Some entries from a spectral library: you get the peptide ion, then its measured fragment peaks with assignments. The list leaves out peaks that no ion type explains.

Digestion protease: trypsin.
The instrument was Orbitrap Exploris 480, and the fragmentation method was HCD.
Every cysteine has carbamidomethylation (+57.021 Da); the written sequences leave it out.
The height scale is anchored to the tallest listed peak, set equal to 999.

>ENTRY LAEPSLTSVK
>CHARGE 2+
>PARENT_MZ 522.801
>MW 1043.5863
m/z: 102.055 Int.: 233 imm. E
m/z: 129.102 Int.: 360 y1-18
m/z: 130.086 Int.: 97 y1-17
m/z: 147.113 Int.: 226 y1
m/z: 157.133 Int.: 687 a2
m/z: 185.128 Int.: 999 b2
m/z: 314.171 Int.: 147 b3
m/z: 333.213 Int.: 98 y3
m/z: 366.219 Int.: 189 y7(2+)
m/z: 434.261 Int.: 149 y4
m/z: 731.429 Int.: 988 y7
m/z: 842.460 Int.: 158 y8-18
m/z: 860.469 Int.: 434 y8
ID confidence: very strong

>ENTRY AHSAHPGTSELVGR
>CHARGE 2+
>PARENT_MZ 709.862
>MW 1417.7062
m/z: 110.071 Int.: 54 imm. H
m/z: 175.119 Int.: 38 y1
m/z: 181.108 Int.: 37 a2
m/z: 209.103 Int.: 258 b2
m/z: 232.140 Int.: 22 y2
m/z: 268.138 Int.: 18 a3
m/z: 278.125 Int.: 53 b3-18
m/z: 296.134 Int.: 158 b3
m/z: 349.161 Int.: 96 b4-18
m/z: 367.172 Int.: 110 b4
m/z: 433.194 Int.: 18 internal HSAH
m/z: 444.290 Int.: 41 y4
m/z: 476.236 Int.: 206 a5
m/z: 486.222 Int.: 31 b5-18
m/z: 504.230 Int.: 345 b5
m/z: 526.780 Int.: 39 y10(2+)
m/z: 605.814 Int.: 81 y12(2+)
m/z: 660.367 Int.: 26 y6
m/z: 665.339 Int.: 16 y13-18(2+)
m/z: 674.337 Int.: 38 y13(2+)
m/z: 700.855 Int.: 76 p-18(2+)
m/z: 761.406 Int.: 17 y7
m/z: 818.444 Int.: 56 y8
m/z: 897.473 Int.: 14 y9-18
m/z: 898.467 Int.: 20 y9-17
m/z: 915.488 Int.: 999 y9
m/z: 975.439 Int.: 18 b10
m/z: 1034.540 Int.: 13 y10-18
m/z: 1052.548 Int.: 190 y10
m/z: 1123.588 Int.: 99 y11
m/z: 1210.618 Int.: 185 y12
ID confidence: very strong

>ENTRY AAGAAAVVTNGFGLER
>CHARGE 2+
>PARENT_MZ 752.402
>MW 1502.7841
m/z: 115.087 Int.: 87 a2
m/z: 120.080 Int.: 114 imm. F
m/z: 143.082 Int.: 118 b2
m/z: 171.112 Int.: 73 internal AV
m/z: 173.128 Int.: 64 internal VT-28
m/z: 175.118 Int.: 142 y1
m/z: 200.103 Int.: 393 b3
m/z: 201.122 Int.: 64 internal VT
m/z: 214.117 Int.: 54 internal AAA
m/z: 242.148 Int.: 79 internal AAV
m/z: 243.145 Int.: 202 a4
m/z: 271.140 Int.: 360 b4
m/z: 314.180 Int.: 141 a5
m/z: 342.175 Int.: 351 b5
m/z: 385.218 Int.: 112 a6
m/z: 413.212 Int.: 359 b6
m/z: 474.260 Int.: 65 y4
m/z: 484.286 Int.: 67 a7
m/z: 512.281 Int.: 223 b7
m/z: 678.355 Int.: 140 y6
m/z: 743.889 Int.: 58 p-17(2+)
m/z: 792.401 Int.: 153 y7
m/z: 893.446 Int.: 680 y8
m/z: 992.515 Int.: 999 y9
m/z: 1091.582 Int.: 563 y10
m/z: 1162.623 Int.: 480 y11
m/z: 1233.661 Int.: 276 y12
m/z: 1304.681 Int.: 58 y13
ID confidence: very strong

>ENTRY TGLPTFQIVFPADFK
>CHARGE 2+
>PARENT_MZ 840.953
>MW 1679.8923
m/z: 101.071 Int.: 72 imm. Q
m/z: 120.081 Int.: 999 imm. F
m/z: 129.102 Int.: 123 y1-18
m/z: 130.086 Int.: 71 y1-17
m/z: 147.112 Int.: 131 y1
m/z: 159.076 Int.: 188 b2
m/z: 171.112 Int.: 197 internal GL
m/z: 181.097 Int.: 175 internal PT-18
m/z: 199.108 Int.: 236 internal PT
m/z: 272.160 Int.: 172 b3
m/z: 276.134 Int.: 87 internal FQ
m/z: 284.125 Int.: 98 internal PAD
m/z: 294.181 Int.: 384 y2
m/z: 328.162 Int.: 142 internal PTF-18
m/z: 346.177 Int.: 77 internal PTF
m/z: 409.207 Int.: 92 y3
m/z: 431.192 Int.: 98 internal FPAD
m/z: 474.233 Int.: 381 internal PTFQ
m/z: 577.298 Int.: 899 y5
m/z: 587.318 Int.: 273 internal PTFQI
m/z: 599.317 Int.: 68 b6-18
m/z: 617.326 Int.: 73 b6
m/z: 705.377 Int.: 263 y12(2+)
m/z: 705.878 Int.: 383 y12(2+) 13C
m/z: 724.365 Int.: 642 y6
m/z: 823.433 Int.: 606 y7
m/z: 858.474 Int.: 74 b8
m/z: 936.518 Int.: 519 y8
m/z: 1047.545 Int.: 119 y9-17
m/z: 1064.575 Int.: 268 y9
m/z: 1211.637 Int.: 272 y10
m/z: 1409.748 Int.: 321 y12
m/z: 1410.745 Int.: 335 y12 13C
ID confidence: very strong

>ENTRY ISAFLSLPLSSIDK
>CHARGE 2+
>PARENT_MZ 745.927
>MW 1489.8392
m/z: 120.081 Int.: 207 imm. F
m/z: 129.102 Int.: 52 y1-18
m/z: 147.113 Int.: 66 y1
m/z: 173.128 Int.: 108 a2
m/z: 183.113 Int.: 196 b2-18
m/z: 191.117 Int.: 69 internal AF-28
m/z: 201.123 Int.: 174 b2
m/z: 219.113 Int.: 85 internal AF
m/z: 233.164 Int.: 70 internal FL-28
m/z: 254.149 Int.: 366 b3-18
m/z: 261.159 Int.: 62 internal FL
m/z: 262.138 Int.: 33 y2
m/z: 272.160 Int.: 180 b3
m/z: 306.144 Int.: 212 internal SAF
m/z: 332.194 Int.: 66 internal AFL
m/z: 391.234 Int.: 240 a4
m/z: 401.217 Int.: 107 b4-18
m/z: 419.228 Int.: 303 b4
m/z: 462.254 Int.: 72 y4
m/z: 549.287 Int.: 101 y5
m/z: 601.334 Int.: 110 b6-18
m/z: 613.320 Int.: 64 internal PLSSID
m/z: 619.345 Int.: 50 b6
m/z: 662.368 Int.: 36 y6
m/z: 759.423 Int.: 999 y7
m/z: 872.507 Int.: 273 y8
m/z: 959.539 Int.: 939 y9
m/z: 1072.622 Int.: 524 y10
m/z: 1219.691 Int.: 232 y11
m/z: 1290.727 Int.: 138 y12
m/z: 1377.758 Int.: 128 y13
ID confidence: very strong